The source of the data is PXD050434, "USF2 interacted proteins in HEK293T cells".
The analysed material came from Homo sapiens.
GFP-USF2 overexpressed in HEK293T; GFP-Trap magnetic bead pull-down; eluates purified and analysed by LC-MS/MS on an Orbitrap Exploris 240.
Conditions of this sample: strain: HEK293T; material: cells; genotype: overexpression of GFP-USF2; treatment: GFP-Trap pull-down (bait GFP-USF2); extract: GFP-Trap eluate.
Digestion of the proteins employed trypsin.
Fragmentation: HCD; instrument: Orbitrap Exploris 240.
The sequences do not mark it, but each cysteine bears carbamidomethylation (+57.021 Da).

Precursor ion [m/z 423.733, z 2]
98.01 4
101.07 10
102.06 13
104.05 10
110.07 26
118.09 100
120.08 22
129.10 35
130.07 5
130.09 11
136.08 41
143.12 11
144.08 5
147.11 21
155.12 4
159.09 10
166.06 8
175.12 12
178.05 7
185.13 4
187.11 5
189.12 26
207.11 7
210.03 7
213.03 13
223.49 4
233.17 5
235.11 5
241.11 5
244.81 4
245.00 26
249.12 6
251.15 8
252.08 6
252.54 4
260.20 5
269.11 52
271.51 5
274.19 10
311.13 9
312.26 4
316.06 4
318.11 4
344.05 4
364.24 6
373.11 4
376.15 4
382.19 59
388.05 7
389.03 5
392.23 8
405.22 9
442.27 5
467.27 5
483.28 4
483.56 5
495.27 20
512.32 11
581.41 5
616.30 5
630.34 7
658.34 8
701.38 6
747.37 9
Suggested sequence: MHLLYAV
Match confidence: highly likely
Formula: C40H63N9O9S; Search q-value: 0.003; Protein: Ankycorbin (RAI14, Q9P0K7); Residues: 948-954; Species: Homo sapiens; Order not shown by the fragments: M1-H2
Ions assigned:
104.05 → immonium M
110.07 → immonium H
118.09 → y1
136.08 → immonium Y
189.12 → y2
207.11 → internal YA-CO
235.11 → internal YA
241.11 → a2
251.15 → internal HL
269.11 → b2
364.24 → internal HLL
382.19 → b3
495.27 → b4
630.34 → a5
658.34 → b5